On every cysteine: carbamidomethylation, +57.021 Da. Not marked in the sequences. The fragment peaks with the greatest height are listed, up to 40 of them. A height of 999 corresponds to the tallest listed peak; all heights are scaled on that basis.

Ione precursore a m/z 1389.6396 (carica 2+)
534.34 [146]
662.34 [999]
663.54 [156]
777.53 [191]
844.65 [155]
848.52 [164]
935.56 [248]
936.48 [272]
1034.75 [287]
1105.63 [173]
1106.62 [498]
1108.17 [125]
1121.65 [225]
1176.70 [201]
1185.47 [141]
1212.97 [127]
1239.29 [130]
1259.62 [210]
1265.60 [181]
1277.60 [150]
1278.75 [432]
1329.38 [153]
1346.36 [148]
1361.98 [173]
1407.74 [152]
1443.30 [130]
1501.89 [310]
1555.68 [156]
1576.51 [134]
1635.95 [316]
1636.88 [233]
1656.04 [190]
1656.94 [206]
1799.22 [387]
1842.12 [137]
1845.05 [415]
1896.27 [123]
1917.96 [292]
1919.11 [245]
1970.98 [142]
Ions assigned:
662.34  y6+
1635.95  y16+
1501.89  b13+
1034.75  y20++
935.56  y9+
1636.88  y16+ M+1
1176.70  y12+
777.53  y7+
1105.63  y11+
848.52  y8+
663.54  y6+ M+1
1277.60  y13+
1970.98  y19+
1108.17  y21++
Putative IDs:
1. YLTGEFPGDYGWDTAGLSADPEAFAK (fairly high)
PTMs: none; Calculated mass: 2777.2497 Da; Error: +5.4 ppm; Intensity explained: 40%; Measured neutral mass: 2777.265 Da; Cleavage: one end was not made by the enzyme

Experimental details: The sample under study is from Arabidopsis thaliana. Conditions of this sample: strain: Col-0; material: whole seedlings; genotype: overexpression of GFP-MRF7; treatment: GFP-Trap pull-down; time: 2 weeks; medium: half-strength MS agar; extract: GFP-Trap co-immunoprecipitate, in-gel trypsin digest. Enzyme used for proteolysis: trypsin. Instrument: LTQ Orbitrap Velos, CID. Low-resolution MS/MS; allow 0.5 m/z on fragment masses.